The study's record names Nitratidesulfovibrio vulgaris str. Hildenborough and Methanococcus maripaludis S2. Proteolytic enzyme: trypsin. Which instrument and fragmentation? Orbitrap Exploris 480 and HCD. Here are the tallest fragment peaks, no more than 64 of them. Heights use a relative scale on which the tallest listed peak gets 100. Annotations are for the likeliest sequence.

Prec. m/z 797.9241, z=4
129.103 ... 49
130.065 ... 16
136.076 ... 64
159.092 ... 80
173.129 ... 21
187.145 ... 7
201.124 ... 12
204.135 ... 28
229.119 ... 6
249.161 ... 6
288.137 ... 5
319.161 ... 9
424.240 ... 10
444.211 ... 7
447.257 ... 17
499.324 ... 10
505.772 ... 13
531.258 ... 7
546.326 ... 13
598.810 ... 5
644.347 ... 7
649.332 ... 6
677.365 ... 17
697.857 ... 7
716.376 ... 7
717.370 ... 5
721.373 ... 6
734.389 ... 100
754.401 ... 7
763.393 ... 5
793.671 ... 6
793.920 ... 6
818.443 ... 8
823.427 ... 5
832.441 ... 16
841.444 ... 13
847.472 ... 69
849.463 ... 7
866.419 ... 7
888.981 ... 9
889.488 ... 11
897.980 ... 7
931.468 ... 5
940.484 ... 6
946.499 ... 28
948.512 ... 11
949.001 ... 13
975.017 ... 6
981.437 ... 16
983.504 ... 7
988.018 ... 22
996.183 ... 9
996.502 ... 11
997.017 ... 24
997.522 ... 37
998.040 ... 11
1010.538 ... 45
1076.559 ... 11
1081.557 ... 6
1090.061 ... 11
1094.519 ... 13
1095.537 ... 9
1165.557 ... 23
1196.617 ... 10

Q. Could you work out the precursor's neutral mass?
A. It is 3187.667 Da, since (m/z − 1.00728) × 4 gives that value.

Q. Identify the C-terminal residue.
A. K, that is, lysine.

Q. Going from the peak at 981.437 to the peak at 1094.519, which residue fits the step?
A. The gap equals 113.082 and corresponds to leucine or isoleucine (L/I), which has a residue mass of 113.084.

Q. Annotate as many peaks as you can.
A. 129.10 -> y1-H2O, 136.08 -> immonium Y, 159.09 -> immonium W, 173.13 -> a2, 201.12 -> b2, 204.14 -> y2, 229.12 -> int(DL), 288.14 -> int(TW), 319.16 -> y3, 424.24 -> y8^2+, 444.21 -> b4, 447.26 -> y4, 505.77 -> y9^2+, 546.33 -> y5, 598.81 -> y10^2+, 649.33 -> y11^2+, 677.37 -> y6, 697.86 -> b12^2+, 716.38 -> y7-H2O, 734.39 -> y7, 754.40 -> b13^2+, 763.39 -> y13^2+, 823.43 -> b15-H2O^2+, 832.44 -> b15^2+, 841.44 -> y15^2+, 847.47 -> y8, 866.42 -> b7, 888.98 -> b16^2+, 889.49 -> b16^2+ iso1, 897.98 -> y16^2+, 946.50 -> b17^2+, 948.51 -> y17^2+, 981.44 -> b8, 988.02 -> b18-H2O^2+, 997.02 -> b18^2+, 997.52 -> b18^2+ iso1, 1010.54 -> y9, 1081.56 -> b19-NH3^2+, 1090.06 -> b19^2+, 1094.52 -> b9, 1165.56 -> b10, 1196.62 -> y10

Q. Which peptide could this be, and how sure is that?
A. SLNEKYMDLAKTLGVIDTWYLGMVKDGK (fairly confident)

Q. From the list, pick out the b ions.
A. b2, b4, b7, b8, b9, b10, b12, b13, b15, b16, b17, b18 and b19.

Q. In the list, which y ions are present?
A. y2, y3, y4, y5, y6, y7, y8, y9, y10, y11, y13, y15, y16 and y17.

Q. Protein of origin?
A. F420-non-reducing hydrogenase subunit alpha (vhuA, Q6LWL5, Methanococcus maripaludis), residues 204 to 231.